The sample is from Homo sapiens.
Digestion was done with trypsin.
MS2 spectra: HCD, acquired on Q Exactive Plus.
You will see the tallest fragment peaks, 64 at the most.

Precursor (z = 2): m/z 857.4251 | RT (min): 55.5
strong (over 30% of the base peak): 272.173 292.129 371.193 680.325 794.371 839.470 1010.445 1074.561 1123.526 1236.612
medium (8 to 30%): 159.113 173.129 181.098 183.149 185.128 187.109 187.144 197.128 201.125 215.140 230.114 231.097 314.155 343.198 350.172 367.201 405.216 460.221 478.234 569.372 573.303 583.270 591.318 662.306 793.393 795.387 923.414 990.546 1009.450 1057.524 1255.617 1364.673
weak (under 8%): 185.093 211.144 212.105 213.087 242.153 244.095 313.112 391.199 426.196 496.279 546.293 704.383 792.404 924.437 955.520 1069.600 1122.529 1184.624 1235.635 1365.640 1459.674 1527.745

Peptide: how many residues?
The peptide has 15 residues.

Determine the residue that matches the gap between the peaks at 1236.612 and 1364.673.
The gap comes to 128.061. The residue that fits is glutamine (Q), residue mass 128.059.

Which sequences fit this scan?
  SVYQLLSENPPDGER(+10.01), probability 99%

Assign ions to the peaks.
a2 at 159.113; int(LS-CO) at 173.129; int(PD-CO) at 185.093; y1 at 185.128; b2 at 187.109; int(LS) at 201.125; int(NP) at 212.105; int(PD) at 213.087; int(EN) at 244.095; int(YQ) at 292.129; b3 at 350.172; y3 at 371.193; int(VYQ) at 391.199; int(YQL) at 405.216; b4-H2O at 460.221; b4 at 478.234; b5-H2O at 573.303; y5 at 583.270; b5 at 591.318; y6 at 680.325; y7 at 794.371; y8 at 923.414; y9 at 1010.445; y10 at 1123.526; y11 at 1236.612; y12 at 1364.673; y13 at 1527.745

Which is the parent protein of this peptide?
THO complex subunit 1 (THOC1, Q96FV9), residues 359 to 373.

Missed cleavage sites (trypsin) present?
No missed cleavages.

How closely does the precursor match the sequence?
Calculated m/z: 857.4195; error: +6.5 ppm.

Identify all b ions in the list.
b2, b3, b4 and b5.